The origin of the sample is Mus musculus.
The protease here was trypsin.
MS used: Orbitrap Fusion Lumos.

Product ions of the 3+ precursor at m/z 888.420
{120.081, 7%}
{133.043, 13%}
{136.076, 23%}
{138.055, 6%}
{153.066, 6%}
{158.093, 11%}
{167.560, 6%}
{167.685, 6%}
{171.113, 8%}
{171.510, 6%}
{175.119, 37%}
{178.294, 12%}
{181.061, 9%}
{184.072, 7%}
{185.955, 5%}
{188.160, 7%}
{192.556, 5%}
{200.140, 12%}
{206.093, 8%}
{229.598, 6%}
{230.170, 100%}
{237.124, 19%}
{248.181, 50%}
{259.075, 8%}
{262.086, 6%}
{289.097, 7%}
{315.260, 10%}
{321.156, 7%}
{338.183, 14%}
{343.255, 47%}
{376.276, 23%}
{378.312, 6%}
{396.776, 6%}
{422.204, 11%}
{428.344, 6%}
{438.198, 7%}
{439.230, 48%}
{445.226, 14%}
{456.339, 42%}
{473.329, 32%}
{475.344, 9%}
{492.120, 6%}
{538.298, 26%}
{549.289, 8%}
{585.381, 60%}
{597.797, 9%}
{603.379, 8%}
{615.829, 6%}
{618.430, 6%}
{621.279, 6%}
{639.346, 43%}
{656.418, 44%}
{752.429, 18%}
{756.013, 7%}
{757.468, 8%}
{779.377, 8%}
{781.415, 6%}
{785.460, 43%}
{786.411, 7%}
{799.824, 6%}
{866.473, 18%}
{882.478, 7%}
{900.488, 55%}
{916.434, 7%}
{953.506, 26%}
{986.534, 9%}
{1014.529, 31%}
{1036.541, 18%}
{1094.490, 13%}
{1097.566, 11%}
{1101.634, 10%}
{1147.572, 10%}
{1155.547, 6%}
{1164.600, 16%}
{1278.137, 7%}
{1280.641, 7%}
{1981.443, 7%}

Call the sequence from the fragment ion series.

With m/z 888.420 and charge 3+, the precursor has a neutral mass of 2662.238 Da.

y ladder, starting at 19.018 for water plus a proton, read from the C-terminus:
y1 175.119: +156.101 = R
y2 338.183: +163.064 = Y
y3 439.230: +101.047 = T
y4 538.298: +99.068 = V
y5 639.346: +101.048 = T
y6 752.429: +113.083 = L/I
y7 866.473: +114.044 = N
y8 953.506: +87.033 = S
Subtracting the last y ion from MH+: 1709.74 = an unread stretch

Reading from the N-terminal end, the b series starts at a proton (1.007):
b1 343.255: +342.248 = L/I with the terminal +229.16
b2 456.339: +113.084 = L/I
b3 585.381: +129.042 = E
b4 656.418: +71.037 = A
b5 785.460: +129.042 = E
b6 900.488: +115.028 = D
b7 1014.529: +114.041 = N

Across the two ladders, b 1014.529 to the complement of y 953.506: 696.22 = an unread stretch

Reading, N- to C-terminus: [TMT6plex]-LLEAEDN{696.22}SNLTVTYR (unresolved stretches are given as masses). L stands for leucine or isoleucine, which have the same mass.

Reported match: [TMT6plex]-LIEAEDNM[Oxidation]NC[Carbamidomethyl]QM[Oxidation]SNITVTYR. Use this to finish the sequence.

M[Oxidation]NC[Carbamidomethyl]QM[Oxidation] weighs 696.203, for the gap of 696.22.
The whole peptide comes to 2662.224 Da, against 2662.238 measured.

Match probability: 99%
Annotation: 133.043 (immonium C(cam)) | 136.076 (immonium Y) | 158.093 (y1-NH3) | 175.119 (y1) | 230.170 (tag ion) | 262.086 (int. NM[Oxidation]) | 289.097 (int. C[Carbamidomethyl]Q) | 315.260 (a1) | 321.156 (y2-NH3) | 338.183 (y2) | 343.255 (b1) | 422.204 (y3-NH3) | 428.344 (a2) | 439.230 (y3) | 456.339 (b2) | 538.298 (y4) | 585.381 (b3) | 639.346 (y5) | 656.418 (b4) | 752.429 (y6) | 757.468 (a5) | 785.460 (b5) | 866.473 (y7) | 882.478 (b6-H2O) | 900.488 (b6) | 953.506 (y8) | 986.534 (a7) | 1014.529 (b7) | 1036.541 (y9-CH4SO) | 1097.566 (b8-CH4SO) | 1164.600 (y10-CH4SO)